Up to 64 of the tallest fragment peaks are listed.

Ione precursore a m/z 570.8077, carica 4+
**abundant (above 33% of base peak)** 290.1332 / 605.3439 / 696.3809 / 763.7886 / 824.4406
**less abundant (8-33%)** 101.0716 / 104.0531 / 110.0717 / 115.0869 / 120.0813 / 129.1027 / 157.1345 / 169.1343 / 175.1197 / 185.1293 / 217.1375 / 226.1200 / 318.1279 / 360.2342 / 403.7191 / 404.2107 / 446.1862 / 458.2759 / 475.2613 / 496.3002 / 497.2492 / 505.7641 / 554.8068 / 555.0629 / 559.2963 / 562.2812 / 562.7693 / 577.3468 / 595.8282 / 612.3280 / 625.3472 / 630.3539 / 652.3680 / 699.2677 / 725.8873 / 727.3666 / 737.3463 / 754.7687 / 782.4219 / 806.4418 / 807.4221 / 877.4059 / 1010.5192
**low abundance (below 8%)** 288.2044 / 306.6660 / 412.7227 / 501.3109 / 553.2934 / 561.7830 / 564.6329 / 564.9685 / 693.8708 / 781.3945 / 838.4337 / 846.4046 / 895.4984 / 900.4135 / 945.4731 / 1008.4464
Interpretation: RSTIFPQM[Oxidation]IGHTLAVHDGRK (50%); RSTIFPQM[Oxidation]IGHTIAVHDGRK (50%)
I/L variants: identical fragment masses.
Neutral mass: 2279.202 Da
Fragment assignments, assuming the first: 101.0716 is imm Q, 104.0531 is imm M, 110.0717 is imm H, 120.0813 is imm F, 129.1027 is y1-H2O, 306.6660 is y5++, 360.2342 is y3, 458.2759 is b4, 475.2613 is y4, 554.8068 is p-CH4SO++++, 555.0629 is p-CH4SO++++ iso1, 559.2963 is y15+++, 577.3468 is a5, 595.8282 is y11++, 605.3439 is b5, 612.3280 is y5, 652.3680 is y12++, 725.8873 is y13++, 781.3945 is y14-NH3++, 782.4219 is y7, 806.4418 is y15-CH4SO++, 838.4337 is y15++, 895.4984 is y8, 1010.5192 is y18-NH3++
Likely co-fragmented peptide: MWQAEAHIR, 2+, precursor 571.28. Ions: 175.1197 is y1, 288.2044 is y2, 318.1279 is b2, 446.1862 is b3, 496.3002 is y4, 625.3472 is y5, 696.3809 is y6, 824.4406 is y7

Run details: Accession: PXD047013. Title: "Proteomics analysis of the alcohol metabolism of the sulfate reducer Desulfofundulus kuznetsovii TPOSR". Sample: Desulfofundulus sp. TPOSR. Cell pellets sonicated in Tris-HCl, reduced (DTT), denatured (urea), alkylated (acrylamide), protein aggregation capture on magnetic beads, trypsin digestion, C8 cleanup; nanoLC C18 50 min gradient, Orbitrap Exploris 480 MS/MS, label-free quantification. The sample: strain: TPOSR (DSM 110707); genome: GCF_011393055.1; material: cells; treatment: lactate (20 mM) as electron donor; time: mid-exponential phase. Proteins were proteolysed with trypsin. Run on Orbitrap Exploris 480, fragmented with HCD.